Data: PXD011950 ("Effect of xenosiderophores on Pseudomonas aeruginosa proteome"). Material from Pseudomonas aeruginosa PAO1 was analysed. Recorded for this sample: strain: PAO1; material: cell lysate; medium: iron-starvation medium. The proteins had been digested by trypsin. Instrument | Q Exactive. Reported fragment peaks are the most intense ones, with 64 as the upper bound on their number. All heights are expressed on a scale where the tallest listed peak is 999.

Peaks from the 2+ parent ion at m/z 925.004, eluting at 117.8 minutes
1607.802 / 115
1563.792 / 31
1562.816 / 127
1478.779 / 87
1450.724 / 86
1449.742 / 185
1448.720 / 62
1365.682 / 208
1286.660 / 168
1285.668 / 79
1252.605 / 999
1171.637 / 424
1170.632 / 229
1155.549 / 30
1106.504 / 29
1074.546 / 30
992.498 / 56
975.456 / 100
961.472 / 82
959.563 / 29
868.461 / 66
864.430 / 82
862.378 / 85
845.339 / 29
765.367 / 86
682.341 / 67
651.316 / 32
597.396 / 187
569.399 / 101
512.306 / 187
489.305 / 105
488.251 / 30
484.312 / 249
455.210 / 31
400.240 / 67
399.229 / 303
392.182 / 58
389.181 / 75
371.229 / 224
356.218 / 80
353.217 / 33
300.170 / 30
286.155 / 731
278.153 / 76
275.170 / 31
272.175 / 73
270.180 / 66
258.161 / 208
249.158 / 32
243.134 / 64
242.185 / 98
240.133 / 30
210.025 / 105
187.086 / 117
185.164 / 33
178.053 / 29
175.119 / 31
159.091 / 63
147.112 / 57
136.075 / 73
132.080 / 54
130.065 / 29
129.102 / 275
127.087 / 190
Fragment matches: y1 147.112; y2 278.153; y5 651.316; y6 765.367; y7 864.430; y8 992.498; y9 1155.549; y10 1252.605; y11 1365.682; y12 1478.779; y13 1607.802; y14^2+ 868.461; b2 242.185; b3 371.229; b4 484.312; b5 597.396; y1-H2O 129.102; y8-NH3 975.456; b3-H2O 353.217; a5 569.399; int. ELL 356.218; int. PYQ 389.181; int. PYQV 488.251; Y immonium 136.075
Top candidate: IKELLPYQVNMEIMK (99%)
Elemental formula: C84H141N19O23S2
Monoisotopic mass: 1847.9889 Da
From protein: Ornithine carbamoyltransferase, catabolic (arcB, P08308)
Neutral mass: 1847.993 Da
Order taken from the database: M11-I13